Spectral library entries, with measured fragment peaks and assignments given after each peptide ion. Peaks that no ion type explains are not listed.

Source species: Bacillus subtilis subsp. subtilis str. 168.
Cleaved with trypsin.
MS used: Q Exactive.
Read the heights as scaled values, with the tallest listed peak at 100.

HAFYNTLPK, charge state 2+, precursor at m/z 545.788
<peaks>
Mz 101.108 Int 2 "imm. K"
Mz 110.072 Int 76 "imm. H"
Mz 120.081 Int 7 "imm. F"
Mz 129.103 Int 34 "y1-H2O"
Mz 130.087 Int 8 "y1-NH3"
Mz 136.076 Int 10 "imm. Y"
Mz 147.113 Int 30 "y1"
Mz 181.109 Int 28 "a2"
Mz 198.087 Int 2 "NT-H2O internal"
Mz 209.104 Int 48 "b2"
Mz 215.139 Int 2 "TL internal"
Mz 216.098 Int 2 "NT internal"
Mz 226.155 Int 20 "y2-H2O"
Mz 244.166 Int 100 "y2"
Mz 311.138 Int 3 "FY internal"
Mz 338.161 Int 11 "b3-H2O"
Mz 356.171 Int 9 "b3"
Mz 357.248 Int 2 "y3"
Mz 358.662 Int 3 "b6-H2O++"
Mz 425.183 Int 2 "FYN internal"
Mz 519.233 Int 8 "b4"
Mz 526.233 Int 3 "FYNT internal"
Mz 633.282 Int 9 "b5"
Mz 706.329 Int 2 "a6"
Mz 716.315 Int 14 "b6-H2O"
Mz 734.323 Int 9 "b6"
Mz 829.397 Int 4 "b7-H2O"
Mz 847.409 Int 5 "b7"
Mz 882.468 Int 10 "y7"
Mz 953.506 Int 9 "y8"
</peaks>
Probability correct: 99%